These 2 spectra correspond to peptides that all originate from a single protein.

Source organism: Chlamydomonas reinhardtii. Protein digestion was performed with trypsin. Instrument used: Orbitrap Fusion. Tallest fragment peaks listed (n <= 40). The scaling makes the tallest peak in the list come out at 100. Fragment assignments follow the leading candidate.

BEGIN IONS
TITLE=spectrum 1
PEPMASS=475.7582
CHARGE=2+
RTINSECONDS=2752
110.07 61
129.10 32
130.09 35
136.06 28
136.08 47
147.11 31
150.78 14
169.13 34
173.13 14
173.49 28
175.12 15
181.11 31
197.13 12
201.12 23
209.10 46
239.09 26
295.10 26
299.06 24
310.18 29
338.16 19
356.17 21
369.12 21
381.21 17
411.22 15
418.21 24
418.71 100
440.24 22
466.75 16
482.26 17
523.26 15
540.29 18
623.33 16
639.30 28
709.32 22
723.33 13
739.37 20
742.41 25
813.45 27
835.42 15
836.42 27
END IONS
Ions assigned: {"147.11": "y1 +K", "310.18": "y2 +Y", "411.22": "y3 +T", "482.26": "y4 +A", "742.41": "y6 +FL", "813.45": "y7 +A", "209.10": "b2 +HA", "356.17": "b3 +F", "540.29": "b5 +LA", "129.10": "y1-H2O", "130.09": "y1-NH3", "338.16": "b3-H2O", "623.33": "b6-H2O", "181.11": "a2", "466.75": "parent-H2O 2+", "110.07": "Imm-H", "136.08": "Imm-Y"}
Best candidate: HAFLATYK
Assignment confidence: 99%

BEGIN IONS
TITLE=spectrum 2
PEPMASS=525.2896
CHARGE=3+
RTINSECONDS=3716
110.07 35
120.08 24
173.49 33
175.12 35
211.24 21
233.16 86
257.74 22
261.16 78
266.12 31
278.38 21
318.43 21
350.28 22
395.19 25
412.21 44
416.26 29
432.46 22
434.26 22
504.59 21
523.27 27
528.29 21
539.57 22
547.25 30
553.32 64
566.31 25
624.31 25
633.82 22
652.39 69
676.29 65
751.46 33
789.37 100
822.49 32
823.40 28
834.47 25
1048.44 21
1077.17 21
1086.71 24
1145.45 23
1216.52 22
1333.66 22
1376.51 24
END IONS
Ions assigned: {"175.12": "y1 +R", "416.26": "y3 +QL", "553.32": "y4 +H", "652.39": "y5 +V", "751.46": "y6 +V", "822.49": "y7 +A", "266.12": "b2 +HQ", "624.31": "b6", "823.40": "b8 +QA", "412.21": "b8 2+", "110.07": "Imm-H"}
Best candidate: HQTSGLQAVVHQLR
Assignment confidence: 99%

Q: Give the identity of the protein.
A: xanthine dehydrogenase (CHLRE_12g545101v5, A0A2K3D6K5).

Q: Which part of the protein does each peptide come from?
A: HQTSGLQAVVHQLR (383-396), HAFLATYK (909-916).

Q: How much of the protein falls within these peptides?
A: Residue count: 22 covered of 1396 total (2%).